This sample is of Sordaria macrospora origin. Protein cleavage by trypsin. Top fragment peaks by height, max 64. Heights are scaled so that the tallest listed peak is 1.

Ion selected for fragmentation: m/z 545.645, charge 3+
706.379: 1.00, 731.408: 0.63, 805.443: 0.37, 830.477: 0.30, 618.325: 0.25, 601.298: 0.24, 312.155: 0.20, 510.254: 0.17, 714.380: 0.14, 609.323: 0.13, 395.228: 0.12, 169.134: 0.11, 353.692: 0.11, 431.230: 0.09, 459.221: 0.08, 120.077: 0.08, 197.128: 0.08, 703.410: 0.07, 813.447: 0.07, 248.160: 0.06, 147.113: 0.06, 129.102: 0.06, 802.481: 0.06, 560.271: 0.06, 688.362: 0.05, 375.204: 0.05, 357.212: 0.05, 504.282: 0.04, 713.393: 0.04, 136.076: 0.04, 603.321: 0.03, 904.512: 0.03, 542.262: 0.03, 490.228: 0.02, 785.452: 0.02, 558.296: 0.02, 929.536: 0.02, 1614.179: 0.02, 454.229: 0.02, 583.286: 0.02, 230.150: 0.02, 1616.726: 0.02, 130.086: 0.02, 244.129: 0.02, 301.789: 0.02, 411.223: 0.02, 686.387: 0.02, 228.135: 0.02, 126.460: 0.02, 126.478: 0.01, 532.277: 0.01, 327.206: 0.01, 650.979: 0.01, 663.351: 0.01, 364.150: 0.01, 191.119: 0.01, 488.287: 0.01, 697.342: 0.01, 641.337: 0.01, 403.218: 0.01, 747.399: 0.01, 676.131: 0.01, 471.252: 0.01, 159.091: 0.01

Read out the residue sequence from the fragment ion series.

The precursor has m/z 545.645 and charge 3+, which gives a neutral mass of 1633.913 Da.

y ladder, starting at 19.018 for water plus a proton, read from the C-terminus:
y1 147.113: +128.095 = K
y2 248.160: +101.047 = T
y3 395.228: +147.068 = F
y4 510.254: +115.026 = D
y5 609.323: +99.069 = V
y6 706.379: +97.056 = P
y7 805.443: +99.064 = V
y8 904.512: +99.069 = V
The gap from the last y ion to the whole peptide (MH+) is 730.41, which corresponds to a gap, not read here

The b series goes from the N-terminus, and its starting value is a proton (1.007):
b2 244.129: +243.122 = a gap that may be D + K, or R + S (this step gives no order)
b3 357.212: +113.083 = L/I
b4 504.282: +147.070 = F
b5 618.325: +114.043 = N
b6 731.408: +113.083 = L/I
b7 830.477: +99.069 = V
b8 929.536: +99.059 = V

Partial sequence: [243.122 Da]LFNLVVPVDFTK. L = Leu or Ile.

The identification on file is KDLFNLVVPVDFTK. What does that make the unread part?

KD weighs 243.122, for the gap of 243.122.
Its calculated mass is 1633.908 Da, and the precursor gives 1633.913.

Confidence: high
Fragment matches: {"147.11": "y1 +K", "248.16": "y2 +T", "395.23": "y3 +F", "510.25": "y4 +D", "609.32": "y5 +V", "706.38": "y6 +P", "353.69": "y6^2", "805.44": "y7 +V", "904.51": "y8 +V", "244.13": "b2 +KD", "357.21": "b3 +L", "504.28": "b4 +F", "618.33": "b5 +N", "731.41": "b6 +L", "830.48": "b7 +V", "929.54": "b8 +V", "129.10": "y1-18", "130.09": "y1-17", "230.15": "y2-18", "688.36": "y6-18", "601.30": "b5-17", "713.39": "b6-18", "714.38": "b6-17", "813.45": "b7-17", "703.41": "a6", "802.48": "a7", "169.13": "VP-28 internal", "197.13": "VP internal", "228.14": "NL internal", "312.16": "PVD internal", "364.15": "DFT internal", "375.20": "LFN internal", "411.22": "VPVD internal", "459.22": "PVDF internal", "488.29": "LFNL internal", "490.23": "DLFN internal", "560.27": "PVDFT internal"}